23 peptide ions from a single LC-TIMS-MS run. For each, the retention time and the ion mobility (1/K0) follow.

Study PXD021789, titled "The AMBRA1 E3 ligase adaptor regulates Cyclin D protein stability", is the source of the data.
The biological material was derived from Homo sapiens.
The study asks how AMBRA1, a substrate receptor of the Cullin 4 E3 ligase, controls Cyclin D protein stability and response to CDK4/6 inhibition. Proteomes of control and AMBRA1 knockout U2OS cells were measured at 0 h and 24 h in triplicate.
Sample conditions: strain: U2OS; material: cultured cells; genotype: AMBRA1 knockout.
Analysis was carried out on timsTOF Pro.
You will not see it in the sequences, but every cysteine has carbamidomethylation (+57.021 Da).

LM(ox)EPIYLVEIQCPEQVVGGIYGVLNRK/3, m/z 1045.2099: 37.5 min, 1/K0 1.208
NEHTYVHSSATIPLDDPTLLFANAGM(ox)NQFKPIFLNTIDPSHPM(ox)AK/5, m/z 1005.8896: 33.0 min, 1/K0 1.216
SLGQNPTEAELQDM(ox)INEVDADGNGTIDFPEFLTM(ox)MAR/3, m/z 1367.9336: 38.1 min, 1/K0 1.201
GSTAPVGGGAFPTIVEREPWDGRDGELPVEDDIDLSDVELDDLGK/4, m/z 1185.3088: 33.2 min, 1/K0 1.025
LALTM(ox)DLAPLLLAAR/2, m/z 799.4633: 35.1 min, 1/K0 1.085
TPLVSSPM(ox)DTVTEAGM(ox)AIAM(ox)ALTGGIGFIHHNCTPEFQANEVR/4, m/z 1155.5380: 39.7 min, 1/K0 1.224
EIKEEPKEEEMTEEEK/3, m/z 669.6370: 7.1 min, 1/K0 0.932
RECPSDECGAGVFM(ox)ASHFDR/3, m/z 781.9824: 14.6 min, 1/K0 1.032
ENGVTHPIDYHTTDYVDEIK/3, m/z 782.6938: 18.1 min, 1/K0 0.963
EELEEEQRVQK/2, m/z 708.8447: 5.2 min, 1/K0 0.982
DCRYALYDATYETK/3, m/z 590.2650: 16.2 min, 1/K0 0.865
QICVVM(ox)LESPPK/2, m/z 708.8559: 18.9 min, 1/K0 0.994
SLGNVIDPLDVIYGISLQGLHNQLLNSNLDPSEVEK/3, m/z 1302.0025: 42.7 min, 1/K0 1.182
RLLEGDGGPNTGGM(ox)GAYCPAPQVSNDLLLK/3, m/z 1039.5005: 23.0 min, 1/K0 1.062
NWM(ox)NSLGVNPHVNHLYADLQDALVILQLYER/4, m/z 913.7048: 40.7 min, 1/K0 1.036
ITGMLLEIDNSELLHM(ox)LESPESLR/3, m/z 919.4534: 34.5 min, 1/K0 0.983
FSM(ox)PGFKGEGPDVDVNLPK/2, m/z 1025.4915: 20.5 min, 1/K0 1.174
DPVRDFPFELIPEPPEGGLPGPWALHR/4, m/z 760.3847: 36.8 min, 1/K0 1.003
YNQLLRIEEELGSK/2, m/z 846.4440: 23.3 min, 1/K0 1.108
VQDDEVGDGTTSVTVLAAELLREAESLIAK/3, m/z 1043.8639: 47.0 min, 1/K0 1.267
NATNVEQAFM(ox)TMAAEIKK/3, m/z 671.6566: 27.3 min, 1/K0 0.924
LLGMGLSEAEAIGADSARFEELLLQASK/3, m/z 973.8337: 39.6 min, 1/K0 1.064
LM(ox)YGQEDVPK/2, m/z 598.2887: 11.1 min, 1/K0 0.908